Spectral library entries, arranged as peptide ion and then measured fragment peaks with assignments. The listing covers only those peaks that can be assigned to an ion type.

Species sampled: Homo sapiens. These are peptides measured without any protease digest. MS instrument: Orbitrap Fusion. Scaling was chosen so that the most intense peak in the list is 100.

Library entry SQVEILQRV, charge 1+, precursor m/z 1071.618
216.098	50	b2
229.119	15	internal VE
242.150	14	internal LQ
274.188	10	y2
315.167	39	b3
342.203	16	internal VEI
402.246	10	y3
416.215	10	a4
426.199	17	b4-H2O
427.184	10	b4-NH3
444.210	100	b4
455.287	6	internal VEIL
498.304	16	y4-NH3
515.331	11	y4
529.299	14	a5
539.284	14	b5-H2O
540.265	8	b5-NH3
557.294	56	b5
611.389	8	y5-NH3
628.415	70	y5
642.382	6	a6
652.369	7	b6-H2O
670.379	20	b6
757.461	11	y6
798.434	5	b7
856.527	6	y7
926.541	8	a8
937.513	8	b8-NH3
954.539	42	b8
1053.609	16	precursor-H2O
1054.589	27	precursor-NH3
Est. probability: 99%